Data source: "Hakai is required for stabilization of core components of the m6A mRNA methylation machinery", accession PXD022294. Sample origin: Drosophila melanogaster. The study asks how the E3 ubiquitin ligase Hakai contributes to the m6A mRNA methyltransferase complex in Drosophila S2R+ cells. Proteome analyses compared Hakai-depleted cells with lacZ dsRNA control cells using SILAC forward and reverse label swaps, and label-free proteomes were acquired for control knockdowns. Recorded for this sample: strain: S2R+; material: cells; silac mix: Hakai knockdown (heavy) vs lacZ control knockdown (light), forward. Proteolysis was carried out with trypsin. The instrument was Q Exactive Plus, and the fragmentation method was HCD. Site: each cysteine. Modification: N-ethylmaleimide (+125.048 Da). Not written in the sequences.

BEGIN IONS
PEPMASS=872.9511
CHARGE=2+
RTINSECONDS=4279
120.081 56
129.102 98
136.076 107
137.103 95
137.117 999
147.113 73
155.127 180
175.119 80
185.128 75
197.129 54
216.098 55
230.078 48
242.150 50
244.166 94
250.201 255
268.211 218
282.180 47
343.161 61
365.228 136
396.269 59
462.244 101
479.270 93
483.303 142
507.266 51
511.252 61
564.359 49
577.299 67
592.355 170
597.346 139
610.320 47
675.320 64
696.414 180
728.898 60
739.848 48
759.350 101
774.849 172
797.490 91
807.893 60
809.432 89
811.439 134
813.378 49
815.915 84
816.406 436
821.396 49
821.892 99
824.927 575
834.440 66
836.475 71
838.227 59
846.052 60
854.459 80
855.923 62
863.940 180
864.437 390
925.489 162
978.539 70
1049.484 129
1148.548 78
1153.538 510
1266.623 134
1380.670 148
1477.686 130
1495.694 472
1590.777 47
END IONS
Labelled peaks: y1 +K[+8.0142] = 155.127; y2 +I = 268.211; y3 +Q = 396.269; y4 +S = 483.303; y5 +N = 597.346; y6 +V = 696.414; y7 +D = 811.439; y8 +N = 925.489; y9 +C = 1153.538; y10 +L = 1266.623; y11 +N = 1380.670; y12 +D = 1495.694; y13²⁺ +K[+8.0142] = 816.406; b2 +IK[+8.0142] = 250.201; b3 +D = 365.228; b4 +N = 479.270; b5 +L = 592.355; b8 +CND = 1049.484; b9 +V = 1148.548; b11²⁺ +NS = 675.320; b12 +Q = 1477.686; b13 +I = 1590.777; y1-H2O = 137.117; y13-NH3²⁺ = 807.893; b4-NH3 = 462.244; a5 = 564.359; precursor-H2O²⁺ = 863.940; precursor-NH3²⁺ = 864.437; int SQ = 216.098; int DN = 230.078; int QI = 242.150; int DNL = 343.161
Candidate: IK[+8.0142]DNLCNDVNSQIK[+8.0142]
Confidence in the match: 99%
Formula: C60[13C]12H121N17[15N]4O26S | Calculated mass: 1743.8796 Da | Share of listed intensity explained: 68% | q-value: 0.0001 | Protein match: Syndapin, isoform C (Synd, A0A0B4KH28) | Taxon: Drosophila melanogaster | Order not shown by the fragments: none